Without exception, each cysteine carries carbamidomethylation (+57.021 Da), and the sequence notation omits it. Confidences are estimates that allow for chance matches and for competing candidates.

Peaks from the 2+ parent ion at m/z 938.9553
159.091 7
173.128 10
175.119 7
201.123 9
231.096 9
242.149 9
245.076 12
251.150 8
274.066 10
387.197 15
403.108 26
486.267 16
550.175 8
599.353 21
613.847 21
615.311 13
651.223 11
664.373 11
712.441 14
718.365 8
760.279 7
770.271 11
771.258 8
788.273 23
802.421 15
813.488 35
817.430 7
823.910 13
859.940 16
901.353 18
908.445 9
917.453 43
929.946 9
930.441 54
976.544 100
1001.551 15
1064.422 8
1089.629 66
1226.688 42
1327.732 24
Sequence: (carb)-DDEFTHLYTLIVRPD, probability 99%
Chemical formula: C84H125N21O28 | Precursor error: -2.3 ppm | Explained intensity: 78% | Source protein: Calreticulin (CALR, P27797) | Residues: 165-179 | Precursor neutral mass: 1875.896 Da
Peak assignments:
976.544	y8+
1089.629	y9+
930.441	precursor-NH3++
1226.688	y10+
813.488	y7+
403.108	b3+
1327.732	y11+
788.273	b6+
599.353	y5+
613.847	y10++
859.940	y14++
486.267	y4+
387.197	y3+
802.421	y13++
712.441	y6+
823.910	b13++
245.076	internal DE
664.373	y11++
770.271	b6-H2O+
651.223	b5+
274.066	b2+
231.096	y2+
929.946	precursor-H2O++
251.150	internal HL
1064.422	b8+
550.175	b4+

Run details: Source species: Homo sapiens. Precursors were fragmented using HCD.